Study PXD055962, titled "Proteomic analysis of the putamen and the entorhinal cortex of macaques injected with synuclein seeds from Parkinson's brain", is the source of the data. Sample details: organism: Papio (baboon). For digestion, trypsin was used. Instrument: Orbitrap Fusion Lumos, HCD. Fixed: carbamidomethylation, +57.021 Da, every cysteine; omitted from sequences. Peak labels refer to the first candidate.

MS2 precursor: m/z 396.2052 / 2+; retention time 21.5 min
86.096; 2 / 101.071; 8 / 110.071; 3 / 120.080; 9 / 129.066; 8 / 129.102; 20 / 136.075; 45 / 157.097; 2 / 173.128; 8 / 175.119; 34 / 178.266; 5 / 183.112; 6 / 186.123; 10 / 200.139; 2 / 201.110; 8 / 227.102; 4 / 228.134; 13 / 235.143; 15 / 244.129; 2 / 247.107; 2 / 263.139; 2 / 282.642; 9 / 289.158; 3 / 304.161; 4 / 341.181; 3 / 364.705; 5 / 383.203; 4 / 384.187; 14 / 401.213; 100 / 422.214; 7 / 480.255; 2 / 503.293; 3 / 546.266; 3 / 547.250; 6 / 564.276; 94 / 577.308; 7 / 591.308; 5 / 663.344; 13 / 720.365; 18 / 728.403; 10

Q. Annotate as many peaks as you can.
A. y1 = 175.12 | y2 = 304.16 | y3 = 401.21 | y4 = 564.28 | y4^2 = 282.64 | y5 = 663.34 | y6 = 720.37 | b2 = 129.07 | b3 = 228.13 | y3-18 = 383.20 | y3-17 = 384.19 | y4-18 = 546.27 | y4-17 = 547.25 | a2 = 101.07 | a3 = 200.14 | internal GV-28 = 129.10 | internal GV = 157.10 | internal PE = 227.10 | internal VY-28 = 235.14 | internal VY = 263.14 | Imm-Y = 136.08

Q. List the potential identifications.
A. AGVYPER, 0.99